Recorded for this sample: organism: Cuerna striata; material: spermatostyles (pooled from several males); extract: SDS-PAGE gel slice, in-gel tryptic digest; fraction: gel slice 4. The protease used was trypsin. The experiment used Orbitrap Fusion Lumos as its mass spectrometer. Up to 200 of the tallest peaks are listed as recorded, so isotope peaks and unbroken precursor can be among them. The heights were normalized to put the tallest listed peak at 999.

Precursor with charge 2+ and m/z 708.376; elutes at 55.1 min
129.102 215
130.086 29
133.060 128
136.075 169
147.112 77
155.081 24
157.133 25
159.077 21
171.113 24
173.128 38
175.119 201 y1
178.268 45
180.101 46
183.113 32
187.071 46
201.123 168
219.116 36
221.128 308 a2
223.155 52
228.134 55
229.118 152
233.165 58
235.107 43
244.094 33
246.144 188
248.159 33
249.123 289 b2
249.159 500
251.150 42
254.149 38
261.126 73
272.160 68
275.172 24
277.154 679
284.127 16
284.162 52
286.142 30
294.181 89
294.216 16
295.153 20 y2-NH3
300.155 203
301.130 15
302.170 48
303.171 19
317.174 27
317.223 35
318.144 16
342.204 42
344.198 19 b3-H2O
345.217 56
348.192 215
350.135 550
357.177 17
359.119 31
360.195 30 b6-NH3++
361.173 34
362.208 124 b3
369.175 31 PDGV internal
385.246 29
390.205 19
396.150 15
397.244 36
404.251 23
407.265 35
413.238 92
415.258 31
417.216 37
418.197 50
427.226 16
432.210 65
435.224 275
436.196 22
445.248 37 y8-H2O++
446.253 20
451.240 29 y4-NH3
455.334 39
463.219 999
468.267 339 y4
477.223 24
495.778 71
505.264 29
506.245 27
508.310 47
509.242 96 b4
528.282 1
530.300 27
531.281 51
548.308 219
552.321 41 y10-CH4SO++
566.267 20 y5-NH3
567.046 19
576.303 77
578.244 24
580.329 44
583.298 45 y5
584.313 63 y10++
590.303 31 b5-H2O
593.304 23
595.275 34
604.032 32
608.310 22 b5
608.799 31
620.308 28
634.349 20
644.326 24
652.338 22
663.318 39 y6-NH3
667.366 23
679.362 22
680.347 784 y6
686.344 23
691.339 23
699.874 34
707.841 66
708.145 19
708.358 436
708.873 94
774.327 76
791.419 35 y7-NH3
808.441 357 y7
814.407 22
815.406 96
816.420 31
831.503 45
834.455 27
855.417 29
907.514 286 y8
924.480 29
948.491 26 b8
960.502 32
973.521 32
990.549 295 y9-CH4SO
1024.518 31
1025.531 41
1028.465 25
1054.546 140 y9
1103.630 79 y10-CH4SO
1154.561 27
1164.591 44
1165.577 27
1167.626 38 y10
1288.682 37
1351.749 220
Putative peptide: TFIM[Oxidation]VKPDGVHR
Estimated confidence: 99%
Competing matches: none in contention
Modified residues: oxidation on M4
Elemental formula: C63H102N18O17S
Protein: Nucleoside diphosphate kinase (g.6984, A0A1B6FKS2)
Precursor neutral mass: 1414.737 Da